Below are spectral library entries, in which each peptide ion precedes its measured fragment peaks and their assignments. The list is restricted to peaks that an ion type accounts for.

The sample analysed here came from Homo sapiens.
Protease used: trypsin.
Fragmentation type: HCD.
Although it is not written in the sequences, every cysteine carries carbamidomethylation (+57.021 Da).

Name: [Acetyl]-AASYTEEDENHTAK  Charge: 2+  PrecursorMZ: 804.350
129.103 29 y1-H2O
130.086 20 y1-NH3
136.076 77 Y immonium
147.113 22 y1
157.097 74 a2
167.081 45 b2-H2O
185.092 66 b2
216.097 6 int. EN-CO
218.150 14 y2
223.107 21 int. SY-CO
231.097 7 int. TE
237.123 6 int. YT-CO
244.091 8 int. EN
244.129 6 a3
251.103 6 int. SY
254.113 62 b3-H2O
265.118 5 int. YT
272.124 66 b3
319.198 19 y3
334.141 6 int. SYT-H2O
352.150 6 int. SYT
407.191 6 a4
417.175 28 b4-H2O
435.185 5 b4
456.256 18 y4
518.221 20 b5-H2O
570.301 15 y5
668.780 6 y11++
712.296 8 y12++
814.365 23 y7
925.395 8 y8-H2O
943.411 49 y8
1054.447 18 y9-H2O
1072.453 60 y9
1155.491 17 y10-H2O
1156.474 16 y10-NH3
1173.501 100 y10
1336.569 28 y11
1405.583 14 y12-H2O
1423.594 46 y12
Confidence: confident, 99%